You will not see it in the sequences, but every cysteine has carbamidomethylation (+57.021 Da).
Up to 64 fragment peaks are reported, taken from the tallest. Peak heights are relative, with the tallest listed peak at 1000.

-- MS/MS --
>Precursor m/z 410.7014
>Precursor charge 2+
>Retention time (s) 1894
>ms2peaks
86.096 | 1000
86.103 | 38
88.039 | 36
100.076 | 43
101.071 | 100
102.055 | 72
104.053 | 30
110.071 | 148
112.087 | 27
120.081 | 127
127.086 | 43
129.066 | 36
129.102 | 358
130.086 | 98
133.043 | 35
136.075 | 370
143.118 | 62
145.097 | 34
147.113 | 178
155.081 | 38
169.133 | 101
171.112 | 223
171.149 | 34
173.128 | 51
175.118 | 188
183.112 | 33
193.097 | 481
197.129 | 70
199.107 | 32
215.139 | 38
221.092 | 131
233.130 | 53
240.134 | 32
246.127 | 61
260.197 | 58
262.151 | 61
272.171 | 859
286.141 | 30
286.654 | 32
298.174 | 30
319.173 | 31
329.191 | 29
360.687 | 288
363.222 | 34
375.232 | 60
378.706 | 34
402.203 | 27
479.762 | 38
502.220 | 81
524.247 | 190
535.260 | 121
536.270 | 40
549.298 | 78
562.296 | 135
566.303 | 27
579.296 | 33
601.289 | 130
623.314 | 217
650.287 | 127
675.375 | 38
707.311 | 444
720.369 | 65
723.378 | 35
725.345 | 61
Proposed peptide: LGDCISR, probability 0.99
Modifications: only the fixed ones | Theoretical neutral mass: 819.3909 Da | Precursor error: -3.2 ppm | Intensity explained: 31% | Bond coverage: 6 of 6 | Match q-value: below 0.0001 | Stretches of unproven order: none
Annotated peaks: imm L/I 86.096, imm D 88.039, imm R-17 112.087, imm C(cam) 133.043, a2 143.118, b2 171.112, y1 175.118, y2 262.151, b3 286.141, y3 375.232, y4 535.260, y5 650.287, y6 707.311

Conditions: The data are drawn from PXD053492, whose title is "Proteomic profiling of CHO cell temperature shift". The sample analysed here came from Cricetulus griseus. Experimental condition: strain: CHO-K1 (monoclonal antibody producing); material: cells; medium: SFM-II; treatment: 37 °C (no shift). Proteins were subjected to digestion with trypsin. MS instrument: Orbitrap Eclipse | fragmentation: HCD.